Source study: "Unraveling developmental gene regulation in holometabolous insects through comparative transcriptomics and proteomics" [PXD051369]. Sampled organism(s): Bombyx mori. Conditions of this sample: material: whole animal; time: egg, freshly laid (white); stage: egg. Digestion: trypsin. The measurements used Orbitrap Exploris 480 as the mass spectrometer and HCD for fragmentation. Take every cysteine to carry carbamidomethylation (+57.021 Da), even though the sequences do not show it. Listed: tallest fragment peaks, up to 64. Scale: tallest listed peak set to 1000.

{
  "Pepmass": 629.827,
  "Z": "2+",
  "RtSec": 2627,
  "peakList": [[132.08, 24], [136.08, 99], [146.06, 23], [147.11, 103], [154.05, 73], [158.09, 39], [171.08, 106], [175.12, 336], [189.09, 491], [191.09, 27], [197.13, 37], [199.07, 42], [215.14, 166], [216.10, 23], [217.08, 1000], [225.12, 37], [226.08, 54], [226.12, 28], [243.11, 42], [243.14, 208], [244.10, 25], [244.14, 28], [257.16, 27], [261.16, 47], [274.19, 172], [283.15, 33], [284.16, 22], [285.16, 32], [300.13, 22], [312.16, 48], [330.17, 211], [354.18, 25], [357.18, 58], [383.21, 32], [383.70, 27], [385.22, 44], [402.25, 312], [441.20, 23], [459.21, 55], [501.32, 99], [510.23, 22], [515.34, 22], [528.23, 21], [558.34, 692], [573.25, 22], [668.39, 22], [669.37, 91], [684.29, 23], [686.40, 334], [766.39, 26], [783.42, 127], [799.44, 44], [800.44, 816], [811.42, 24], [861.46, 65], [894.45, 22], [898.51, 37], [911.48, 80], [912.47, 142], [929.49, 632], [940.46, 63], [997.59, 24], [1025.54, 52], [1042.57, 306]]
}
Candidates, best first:
* SELENQGVQVR | firm, 99%
PTMs: none
Elemental formula: C51H87N17O20
Share of listed intensity explained: 86%
Bond coverage: 9 of 10
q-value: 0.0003
Taxon: Bombyx mori
Measured neutral mass: 1257.639 Da
Order not shown by the fragments: S1-E2
Annotation:
158.09 → y1-NH3
175.12 → y1
189.09 → a2
199.07 → b2-H2O
215.14 → internal-EL-CO
216.10 → internal-EN-CO
217.08 → b2
225.12 → internal-EL-H2O
226.08 → internal-EN-H2O
243.11 → internal-NQ
243.14 → internal-EL
244.10 → internal-EN
257.16 → y2-NH3
274.19 → y2
285.16 → internal-QGV
300.13 → internal-NQG
312.16 → b3-H2O
330.17 → b3
357.18 → internal-LEN
385.22 → y3-NH3
402.25 → y3
441.20 → b4-H2O
459.21 → b4
501.32 → y4
558.34 → y5
573.25 → b5
669.37 → y6-NH3
684.29 → b6-NH3
686.40 → y6
783.42 → y7-NH3
800.44 → y7
911.48 → y8-H2O
912.47 → y8-NH3
929.49 → y8
1025.54 → y9-NH3
1042.57 → y9